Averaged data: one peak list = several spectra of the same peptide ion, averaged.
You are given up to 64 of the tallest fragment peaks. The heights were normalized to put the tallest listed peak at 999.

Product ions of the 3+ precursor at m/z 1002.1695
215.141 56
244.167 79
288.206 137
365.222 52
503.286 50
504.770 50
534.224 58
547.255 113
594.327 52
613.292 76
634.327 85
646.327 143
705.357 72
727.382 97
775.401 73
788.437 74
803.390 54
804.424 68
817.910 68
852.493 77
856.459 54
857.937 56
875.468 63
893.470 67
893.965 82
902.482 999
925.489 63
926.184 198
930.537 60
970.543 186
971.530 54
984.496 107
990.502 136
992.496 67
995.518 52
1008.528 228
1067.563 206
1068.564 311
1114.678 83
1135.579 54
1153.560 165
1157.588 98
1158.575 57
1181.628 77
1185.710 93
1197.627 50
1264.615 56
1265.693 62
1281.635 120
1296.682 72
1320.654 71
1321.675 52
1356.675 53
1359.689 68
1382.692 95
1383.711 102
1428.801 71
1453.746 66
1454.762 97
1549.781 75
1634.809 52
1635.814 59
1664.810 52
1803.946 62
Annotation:
y5	503.286
y6	634.327
y8	804.424
y9	875.468
y10	990.502
y11	1153.560
y12	1281.635
b8	984.496
Peptide candidates:
1. LAQEKRPD(+45.99)LMIDGPLQYDAAVMADVAK | 90%
Intensity explained: 12%
Backbone bonds with an ion: 8 of 26
Protein match: Phosphate acetyltransferase (pta, P0A9M8)
Residues: 611-637
Species: Escherichia coli

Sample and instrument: The sample was prepared from Escherichia coli. Fragmentation was carried out by HCD.